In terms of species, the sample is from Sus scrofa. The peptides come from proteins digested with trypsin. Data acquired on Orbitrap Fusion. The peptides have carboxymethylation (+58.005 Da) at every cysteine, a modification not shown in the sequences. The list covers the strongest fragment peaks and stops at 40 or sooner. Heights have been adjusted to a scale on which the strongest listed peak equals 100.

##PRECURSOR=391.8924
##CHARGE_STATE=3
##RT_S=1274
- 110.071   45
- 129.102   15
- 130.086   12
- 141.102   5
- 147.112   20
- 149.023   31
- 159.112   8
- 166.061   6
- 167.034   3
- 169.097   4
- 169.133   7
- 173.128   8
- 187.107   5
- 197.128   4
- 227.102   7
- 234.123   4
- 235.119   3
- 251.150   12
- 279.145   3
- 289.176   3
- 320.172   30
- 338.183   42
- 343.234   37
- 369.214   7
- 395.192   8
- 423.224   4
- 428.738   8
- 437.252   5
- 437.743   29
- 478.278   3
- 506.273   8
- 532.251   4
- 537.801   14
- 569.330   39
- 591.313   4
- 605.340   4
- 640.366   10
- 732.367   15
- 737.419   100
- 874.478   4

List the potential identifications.
VSIHPAPEPVK
How sure: 99%

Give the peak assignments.
110.071 (H immonium), 129.102 (y1-H2O), 130.086 (y1-NH3), 147.112 (y1), 159.112 (a2), 169.097 (b2-H2O), 169.133 (int PV-CO), 187.107 (b2), 197.128 (int PV), 227.102 (int PE), 235.119 (int HP), 251.150 (int IH), 320.172 (int SIH-H2O), 338.183 (int SIH), 343.234 (y3), 369.214 (y7^2), 395.192 (int PAPE), 423.224 (int PEPV), 428.738 (y8-H2O^2), 437.252 (b4), 437.743 (y8^2), 537.801 (y10^2), 569.330 (y5), 591.313 (int PAPEPV), 605.340 (b6), 640.366 (y6), 737.419 (y7), 874.478 (y8)

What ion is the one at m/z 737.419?
At m/z 737.419 the ion is y7, which denotes the last 7 residues (PAPEPVK), charge 1+.